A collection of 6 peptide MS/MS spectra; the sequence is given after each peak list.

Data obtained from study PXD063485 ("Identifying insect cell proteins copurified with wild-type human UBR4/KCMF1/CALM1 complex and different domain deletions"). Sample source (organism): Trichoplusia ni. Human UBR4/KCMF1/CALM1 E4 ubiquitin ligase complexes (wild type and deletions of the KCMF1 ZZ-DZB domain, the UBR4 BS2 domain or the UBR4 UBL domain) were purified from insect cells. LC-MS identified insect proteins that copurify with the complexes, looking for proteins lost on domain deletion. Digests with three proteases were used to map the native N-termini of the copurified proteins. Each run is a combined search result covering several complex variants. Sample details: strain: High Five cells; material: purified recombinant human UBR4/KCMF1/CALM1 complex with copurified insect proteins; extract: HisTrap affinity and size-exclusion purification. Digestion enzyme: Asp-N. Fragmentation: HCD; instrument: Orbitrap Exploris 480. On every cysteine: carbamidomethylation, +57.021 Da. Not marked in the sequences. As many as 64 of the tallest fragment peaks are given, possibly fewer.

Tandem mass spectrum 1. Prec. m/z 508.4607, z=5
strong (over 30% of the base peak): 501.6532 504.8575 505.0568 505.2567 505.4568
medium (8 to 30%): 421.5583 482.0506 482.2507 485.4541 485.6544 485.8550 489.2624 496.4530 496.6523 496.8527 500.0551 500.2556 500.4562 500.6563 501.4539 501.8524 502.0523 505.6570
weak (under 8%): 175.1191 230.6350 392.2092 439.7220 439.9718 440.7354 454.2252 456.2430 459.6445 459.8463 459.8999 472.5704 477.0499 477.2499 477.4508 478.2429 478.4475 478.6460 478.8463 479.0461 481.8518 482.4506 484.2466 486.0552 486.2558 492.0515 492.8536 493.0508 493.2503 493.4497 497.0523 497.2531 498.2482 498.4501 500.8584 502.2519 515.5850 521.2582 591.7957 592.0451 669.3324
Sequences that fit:
1) DERYRERRDREPPPPERER [fairly high, 90%]
Modifications: none | Theoretical neutral mass: 2537.2596 Da | Share of listed intensity explained: 57% | Bonds covered: 10 of 18 | Measured neutral mass: 2537.267 Da
Marked peaks: [(505.2567, "prec-NH3 5+ isotope"), (505.0568, "prec-NH3 5+"), (505.4568, "prec-NH3 5+ 2nd isotope"), (504.8575, "prec-H2O 5+"), (485.8550, "y18 5+ 2nd isotope"), (485.6544, "y18 5+ isotope"), (505.6570, "prec-NH3 5+ 3rd isotope"), (485.4541, "y18 5+"), (421.5583, "y10 3+"), (489.2624, "y8 2+"), (486.0552, "y18 5+ 3rd isotope"), (230.6350, "y3 2+"), (478.2429, "b10 3+"), (459.8999, "y11 3+"), (175.1191, "y1"), (459.8463, "y17 5+ isotope"), (440.7354, "y7 2+"), (669.3324, "y5-NH3"), (521.2582, "b11 3+"), (392.2092, "y6 2+"), (459.6445, "y17 5+")]

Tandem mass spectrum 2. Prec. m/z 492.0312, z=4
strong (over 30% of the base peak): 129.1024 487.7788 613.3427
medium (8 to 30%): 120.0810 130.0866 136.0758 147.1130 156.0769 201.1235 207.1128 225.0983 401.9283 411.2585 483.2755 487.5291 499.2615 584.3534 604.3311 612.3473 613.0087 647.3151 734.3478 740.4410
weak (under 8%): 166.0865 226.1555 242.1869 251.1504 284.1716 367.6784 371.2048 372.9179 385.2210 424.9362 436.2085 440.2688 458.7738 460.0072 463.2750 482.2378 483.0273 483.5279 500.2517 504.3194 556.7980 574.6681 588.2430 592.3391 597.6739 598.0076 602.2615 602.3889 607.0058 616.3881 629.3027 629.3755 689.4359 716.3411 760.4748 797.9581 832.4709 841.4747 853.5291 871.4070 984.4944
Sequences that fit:
1) DLRNLKLKLHSFESHK [high, 99%]
Modifications: none | Theoretical neutral mass: 1964.0956 Da | Share of listed intensity explained: 75% | Bonds covered: 14 of 15 | Measured neutral mass: 1964.096 Da
Marked peaks: [(129.1024, "y1-H2O"), (613.3427, "y10 2+"), (487.7788, "prec-NH3 4+"), (487.5291, "prec-H2O 4+"), (612.3473, "b5"), (499.2615, "b4"), (734.3478, "y6"), (147.1130, "y1"), (130.0866, "y1-NH3"), (584.3534, "a5"), (201.1235, "a2"), (120.0810, "imm F"), (411.2585, "b10 3+"), (740.4410, "b6"), (647.3151, "y5"), (604.3311, "y10-H2O 2+"), (225.0983, "int HS"), (616.3881, "b10 2+"), (367.6784, "y6 2+"), (482.2378, "b4-NH3"), (242.1869, "int LK"), (607.0058, "b15 3+"), (500.2517, "y4"), (284.1716, "y2"), (716.3411, "y6-H2O"), (871.4070, "y7"), (371.2048, "y3"), (832.4709, "b14-H2O 2+"), (385.2210, "b3"), (556.7980, "y9 2+"), (440.2688, "b11 3+"), (841.4747, "b14 2+"), (853.5291, "b7"), (463.2750, "y15 4+"), (797.9581, "b13 2+"), (436.2085, "y7 2+"), (984.4944, "y8"), (251.1504, "int LH"), (629.3027, "y5-H2O")]

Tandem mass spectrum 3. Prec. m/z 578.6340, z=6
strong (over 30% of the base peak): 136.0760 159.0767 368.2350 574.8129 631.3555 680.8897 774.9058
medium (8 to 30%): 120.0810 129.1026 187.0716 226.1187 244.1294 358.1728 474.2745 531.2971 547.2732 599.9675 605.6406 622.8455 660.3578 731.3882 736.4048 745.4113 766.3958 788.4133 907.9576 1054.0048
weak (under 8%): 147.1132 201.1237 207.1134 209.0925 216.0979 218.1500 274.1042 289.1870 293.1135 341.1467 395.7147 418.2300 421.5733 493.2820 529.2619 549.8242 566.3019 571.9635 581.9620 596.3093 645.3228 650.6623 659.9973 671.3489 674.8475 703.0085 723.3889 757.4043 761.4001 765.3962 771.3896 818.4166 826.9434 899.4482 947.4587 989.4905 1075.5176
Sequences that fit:
1) DKNPNEGEKFKQISQAYEVLSNPDKRRIY [fairly high, 90%]
Modifications: none | Theoretical neutral mass: 3465.7641 Da | Share of listed intensity explained: 68% | Bonds covered: 11 of 28 | Measured neutral mass: 3465.760 Da
Marked peaks: [(574.8129, "y9 2+"), (631.3555, "y10 2+"), (136.0760, "imm Y"), (680.8897, "y11 2+"), (159.0767, "int EG-CO"), (368.2350, "y5 2+"), (745.4113, "y12 2+"), (187.0716, "int EG"), (531.2971, "y8 2+"), (474.2745, "y7 2+"), (226.1187, "b2-H2O"), (244.1294, "b2"), (907.9576, "b16 2+"), (736.4048, "y12-H2O 2+"), (358.1728, "b3"), (622.8455, "y10-NH3 2+"), (1054.0048, "b18 2+"), (605.6406, "b16 3+"), (120.0810, "imm F"), (216.0979, "int SQ"), (703.0085, "b18 3+"), (566.3019, "y9-NH3 2+"), (989.4905, "b17 2+"), (293.1135, "int YE"), (899.4482, "b16-NH3 2+"), (826.9434, "y13 2+"), (201.1237, "int IS"), (341.1467, "b3-NH3"), (581.9620, "b15 3+"), (659.9973, "b17 3+")]

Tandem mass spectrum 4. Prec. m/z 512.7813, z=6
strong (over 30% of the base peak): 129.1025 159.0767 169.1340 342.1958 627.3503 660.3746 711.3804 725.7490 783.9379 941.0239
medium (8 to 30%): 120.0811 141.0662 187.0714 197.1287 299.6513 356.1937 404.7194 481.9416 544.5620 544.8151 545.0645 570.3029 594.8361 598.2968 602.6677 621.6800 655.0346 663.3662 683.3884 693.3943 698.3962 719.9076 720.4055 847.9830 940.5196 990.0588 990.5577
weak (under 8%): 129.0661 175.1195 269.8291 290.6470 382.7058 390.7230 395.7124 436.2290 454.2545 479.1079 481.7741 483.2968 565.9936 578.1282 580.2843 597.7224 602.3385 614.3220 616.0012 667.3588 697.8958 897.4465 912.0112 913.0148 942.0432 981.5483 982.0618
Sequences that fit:
1) DAPNRETLPVVGQKQIHNRIQQLNFR [high, 99%]
Modifications: none | Theoretical neutral mass: 3070.6537 Da | Share of listed intensity explained: 68% | Bonds covered: 13 of 25 | Measured neutral mass: 3070.644 Da
Marked peaks: [(660.3746, "y16 3+"), (159.0767, "a2"), (725.7490, "y18 3+"), (169.1340, "int PV-CO"), (783.9379, "y12 2+"), (941.0239, "y15 2+ isotope"), (711.3804, "int PNRETL"), (627.3503, "y15 3+"), (187.0714, "b2"), (197.1287, "int PV"), (598.2968, "int PNRET"), (847.9830, "y13 2+"), (720.4055, "y11 2+ isotope"), (663.3662, "y10 2+"), (719.9076, "y11 2+"), (940.5196, "y15 2+"), (990.5577, "y16 2+ isotope"), (594.8361, "y9 2+"), (693.3943, "y17 3+"), (356.1937, "int QLN"), (990.0588, "y16 2+"), (481.9416, "y24 6+ isotope"), (120.0811, "imm F"), (912.0112, "y14 2+"), (481.7741, "y24 6+"), (483.2968, "int IQQL"), (436.2290, "y3"), (897.4465, "b8"), (981.5483, "y16-NH3 2+"), (175.1195, "y1")]

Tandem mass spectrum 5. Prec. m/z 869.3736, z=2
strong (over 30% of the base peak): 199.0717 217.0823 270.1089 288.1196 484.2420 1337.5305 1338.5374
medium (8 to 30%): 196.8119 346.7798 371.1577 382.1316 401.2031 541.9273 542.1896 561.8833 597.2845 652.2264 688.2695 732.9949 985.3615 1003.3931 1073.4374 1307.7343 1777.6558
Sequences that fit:
1) DTALTYACENGHTDVA [fairly high, 90%]
Modifications: only the fixed ones | Theoretical neutral mass: 1736.7312 Da | Share of listed intensity explained: 59% | Bonds covered: 4 of 15 | Measured neutral mass: 1736.733 Da
Marked peaks: [(270.1089, "b3-H2O"), (199.0717, "b2-H2O"), (288.1196, "b3"), (1338.5374, "y12 isotope"), (484.2420, "b5-H2O"), (217.0823, "b2"), (1337.5305, "y12"), (985.3615, "y9-NH3"), (401.2031, "b4"), (1073.4374, "y10")]

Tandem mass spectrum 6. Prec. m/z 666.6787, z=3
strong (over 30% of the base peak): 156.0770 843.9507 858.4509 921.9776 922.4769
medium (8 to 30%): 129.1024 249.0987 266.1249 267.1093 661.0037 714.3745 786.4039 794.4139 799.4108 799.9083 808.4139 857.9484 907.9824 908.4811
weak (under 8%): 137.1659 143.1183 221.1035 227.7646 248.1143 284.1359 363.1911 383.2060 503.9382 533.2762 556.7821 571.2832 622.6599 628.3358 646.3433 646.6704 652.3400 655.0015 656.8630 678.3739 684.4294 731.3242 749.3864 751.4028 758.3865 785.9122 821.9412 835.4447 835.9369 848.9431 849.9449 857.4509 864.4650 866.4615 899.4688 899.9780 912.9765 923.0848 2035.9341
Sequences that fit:
1) DAKRLIGREWSDSTVQH [fairly high, 90%]
Modifications: none | Theoretical neutral mass: 1997.0079 Da | Share of listed intensity explained: 66% | Bonds covered: 6 of 16 | Measured neutral mass: 1997.014 Da
Marked peaks: [(156.0770, "y1"), (922.4769, "b16 2+ isotope"), (921.9776, "b16 2+"), (858.4509, "b15 2+ isotope"), (857.9484, "b15 2+"), (714.3745, "b12 2+"), (808.4139, "b14 2+"), (661.0037, "prec-NH3 3+"), (267.1093, "y2-NH3"), (799.9083, "b14-NH3 2+"), (799.4108, "b14-H2O 2+"), (266.1249, "y2-H2O"), (284.1359, "y2"), (628.3358, "y16 3+"), (656.8630, "b11 2+"), (848.9431, "b15-H2O 2+"), (571.2832, "y5"), (912.9765, "b16-H2O 2+"), (383.2060, "y3")]